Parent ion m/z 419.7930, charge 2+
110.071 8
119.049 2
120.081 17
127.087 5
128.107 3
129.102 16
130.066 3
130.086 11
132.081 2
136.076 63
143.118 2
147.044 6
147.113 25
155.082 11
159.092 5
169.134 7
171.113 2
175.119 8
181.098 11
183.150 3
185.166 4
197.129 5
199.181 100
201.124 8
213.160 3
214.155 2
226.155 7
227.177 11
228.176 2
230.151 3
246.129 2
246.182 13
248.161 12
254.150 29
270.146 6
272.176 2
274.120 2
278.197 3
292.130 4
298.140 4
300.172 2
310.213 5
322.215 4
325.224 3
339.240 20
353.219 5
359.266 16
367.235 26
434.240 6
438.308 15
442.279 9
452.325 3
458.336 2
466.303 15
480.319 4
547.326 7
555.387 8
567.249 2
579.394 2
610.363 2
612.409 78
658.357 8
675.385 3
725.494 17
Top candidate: LGLPVLVK
How sure: good
Other possibilities: LIGPVLVK (speculative)
Another sequence also explains some of the peaks.
PTMs: none
Formula: C41H75N9O9
Calculated mass: 837.5688 Da
Mass error: +3.2 ppm
Explained intensity: 17%
Cleavages seen: 7 of 7
Neutral mass: 837.571 Da
Matched peaks for the first candidate:
  147.113 y1
  246.182 y2
  359.266 y3
  458.336 y4
  555.387 y5
  278.197 y5 2+
  725.494 y7
  171.113 b2
  480.319 b5
  129.102 y1-H2O
  130.086 y1-NH3
  143.118 a2
  452.325 a5

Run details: Taxon: Bombyx mori. Conditions of this sample: material: whole animal; time: pupa, day 3 post-pupation; stage: pupa. Enzymatic digestion was performed using trypsin. Fragment spectra were generated by HCD and measured on Orbitrap Exploris 480.